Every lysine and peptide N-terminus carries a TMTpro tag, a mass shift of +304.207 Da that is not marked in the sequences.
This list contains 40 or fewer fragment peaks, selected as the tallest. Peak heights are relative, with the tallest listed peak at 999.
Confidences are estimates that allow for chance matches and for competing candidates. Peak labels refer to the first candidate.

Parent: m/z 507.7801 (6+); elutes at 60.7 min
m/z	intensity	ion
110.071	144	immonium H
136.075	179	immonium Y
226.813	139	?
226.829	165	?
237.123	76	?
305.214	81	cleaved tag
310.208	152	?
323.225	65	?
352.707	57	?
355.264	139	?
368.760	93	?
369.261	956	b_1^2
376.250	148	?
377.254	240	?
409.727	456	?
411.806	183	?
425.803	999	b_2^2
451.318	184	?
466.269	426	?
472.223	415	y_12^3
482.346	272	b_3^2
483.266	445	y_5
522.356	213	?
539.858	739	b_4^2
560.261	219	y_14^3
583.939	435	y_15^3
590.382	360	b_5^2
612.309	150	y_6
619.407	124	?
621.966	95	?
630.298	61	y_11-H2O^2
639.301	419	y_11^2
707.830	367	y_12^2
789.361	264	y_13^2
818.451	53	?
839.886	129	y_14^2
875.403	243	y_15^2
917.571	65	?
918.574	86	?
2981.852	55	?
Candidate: KILDTLATYHEQHRDEPGPGR (prob. 0.99)
Mods: only the fixed ones | Elemental formula: C121[13C]14H215N35[15N]4O40 | Precursor mass error: +1.0 ppm | Explained intensity: 68% | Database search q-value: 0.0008

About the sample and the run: Protein cleavage by trypsin. Acquisition instrument: Orbitrap Fusion Lumos.